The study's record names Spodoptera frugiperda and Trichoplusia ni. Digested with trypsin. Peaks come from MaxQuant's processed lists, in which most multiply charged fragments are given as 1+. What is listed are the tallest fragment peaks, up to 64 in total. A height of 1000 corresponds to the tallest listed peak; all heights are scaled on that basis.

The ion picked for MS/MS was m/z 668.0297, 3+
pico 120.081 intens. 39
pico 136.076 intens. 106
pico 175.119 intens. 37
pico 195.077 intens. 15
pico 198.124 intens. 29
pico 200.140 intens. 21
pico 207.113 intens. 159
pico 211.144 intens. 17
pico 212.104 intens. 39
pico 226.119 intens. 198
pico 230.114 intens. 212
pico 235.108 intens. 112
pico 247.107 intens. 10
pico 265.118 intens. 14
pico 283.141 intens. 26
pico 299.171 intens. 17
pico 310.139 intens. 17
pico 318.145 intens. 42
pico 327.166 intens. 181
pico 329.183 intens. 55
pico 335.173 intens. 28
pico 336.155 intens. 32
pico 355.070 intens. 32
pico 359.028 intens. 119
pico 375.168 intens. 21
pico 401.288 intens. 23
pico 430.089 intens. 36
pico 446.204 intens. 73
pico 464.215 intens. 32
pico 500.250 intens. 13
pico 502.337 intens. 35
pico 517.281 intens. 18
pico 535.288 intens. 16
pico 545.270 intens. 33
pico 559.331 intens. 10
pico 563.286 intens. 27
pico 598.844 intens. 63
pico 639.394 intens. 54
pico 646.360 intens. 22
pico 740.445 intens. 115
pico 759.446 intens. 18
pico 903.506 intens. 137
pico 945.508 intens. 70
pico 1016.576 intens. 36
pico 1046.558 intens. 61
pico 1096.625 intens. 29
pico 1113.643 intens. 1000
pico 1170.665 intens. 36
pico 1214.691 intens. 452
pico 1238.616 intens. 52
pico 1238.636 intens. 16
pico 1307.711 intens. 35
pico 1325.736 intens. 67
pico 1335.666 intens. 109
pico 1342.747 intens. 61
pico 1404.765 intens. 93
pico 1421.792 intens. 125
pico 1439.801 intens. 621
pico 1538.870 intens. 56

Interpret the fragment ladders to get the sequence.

The neutral mass of the precursor (m/z 668.0297, 3+) is 2001.067 Da.

The y series is read from the C-terminus and starts from water plus a proton (19.018):
y1 175.119: +156.101 = R
y3 401.288: +226.169 = perhaps L/I + L/I
y4 502.337: +101.049 = T
y5 639.394: +137.057 = H
y6 740.445: +101.051 = T
y7 903.506: +163.061 = Y
y9 1113.643: +210.137 = possibly L/I + P (order not shown)
y10 1214.691: +101.048 = T
y11 1342.747: +128.056 = Q
y12 1439.801: +97.054 = P
y13 1538.870: +99.069 = V
Difference between MH+ and the last y ion: 463.20 = an unassigned stretch

b series, reading in from the N-terminus, initial value a proton (1.007):
b2 235.108: +234.101 = possibly A + Y, or F + S, or H + P (order not shown)
b3 336.155: +101.047 = T
b4 464.215: +128.060 = Q
b5 563.286: +99.071 = V

What the steps support is {234.101}TQVPQT{210.137}YTHT{226.169}R; they leave the rest open.

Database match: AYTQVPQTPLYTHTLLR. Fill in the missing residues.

The gap of 234.101 is AY, calculated 234.100.
The gap of 210.137 is PL, calculated 210.137.
The gap of 226.169 is LL, calculated 226.168.
The whole peptide comes to 2001.068 Da, against 2001.067 measured.

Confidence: confident
Labelled peaks: y1+ 175.119; y3+ 401.288; y4+ 502.337; y5+ 639.394; y6+ 740.445; y7+ 903.506; y9+ 1113.643; y10+ 1214.691; y11+ 1342.747; y12+ 1439.801; y13+ 1538.870; b2+ 235.108; b3+ 336.155; b4+ 464.215; b5+ 563.286; y9-NH3+ 1096.625; y10-H2O++ 598.844; y12-H2O+ 1421.792; b3-H2O+ 318.145; b4-H2O+ 446.204; b5-H2O+ 545.270; a2+ 207.113; a5+ 535.288; int PQ-CO 198.124; int PL 211.144; int TQ-H2O 212.104; int PQ 226.119; int TQ 230.114; int YT-H2O 247.107; int YT 265.118; int PQT 327.166; int TQV 329.183; imm. Y 136.076